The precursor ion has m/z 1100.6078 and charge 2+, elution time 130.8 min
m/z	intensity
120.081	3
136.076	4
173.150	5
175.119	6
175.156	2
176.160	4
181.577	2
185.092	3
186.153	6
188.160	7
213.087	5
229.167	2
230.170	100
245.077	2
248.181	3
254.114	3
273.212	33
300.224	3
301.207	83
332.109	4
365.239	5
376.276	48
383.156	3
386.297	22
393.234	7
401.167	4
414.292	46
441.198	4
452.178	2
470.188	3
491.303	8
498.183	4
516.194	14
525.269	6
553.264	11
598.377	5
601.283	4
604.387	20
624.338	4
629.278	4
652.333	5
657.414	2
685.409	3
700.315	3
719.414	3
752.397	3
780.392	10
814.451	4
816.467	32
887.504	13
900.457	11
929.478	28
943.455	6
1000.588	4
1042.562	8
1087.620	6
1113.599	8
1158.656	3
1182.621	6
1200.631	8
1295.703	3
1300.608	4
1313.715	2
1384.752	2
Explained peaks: y_1 = 376.276, y_2 = 491.303, y_3 = 604.387, y_4 = 719.414, y_5 = 816.467, y_6 = 887.504, y_7 = 1000.588, y_8 = 1087.620, y_9 = 1158.656, b_1 = 301.207, b_2 = 414.292, b_4 = 598.377, b_5 = 685.409, b_6 = 814.451, b_7 = 929.478, b_8 = 1042.562, b_9 = 1113.599, b_10 = 1200.631, b_11 = 1313.715, b_12 = 1384.752, b_10-H2O = 1182.621, b_11-H2O = 1295.703, a_1 = 273.212, a_2 = 386.297, a_5 = 657.414, int. PS = 185.092, int. PD = 213.087, int. ED = 245.077, int. SED = 332.109, int. PSSE = 401.167, int. PDLD = 441.198, int. PSSED = 516.194, int. PSSEDL = 629.278, tag ion = 230.170
Top hit: (tmt)-ALPSSEDLASLAPDLDK(tmt)
Confidence in the match: 99%
Modified residues: a TMT 6/10/11-plex tag on the N-terminus and a TMT 6/10/11-plex tag on K17
Chemical formula: C91[13C]8H164N20[15N]2O33
Intensity explained: 80%
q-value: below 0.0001
Observed mass: 2199.201 Da

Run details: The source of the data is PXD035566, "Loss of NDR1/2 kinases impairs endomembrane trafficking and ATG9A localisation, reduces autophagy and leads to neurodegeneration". The sample comes from Mus musculus. The enzyme used for digestion was trypsin. Mass spectrometer Orbitrap Eclipse, fragmentation HCD.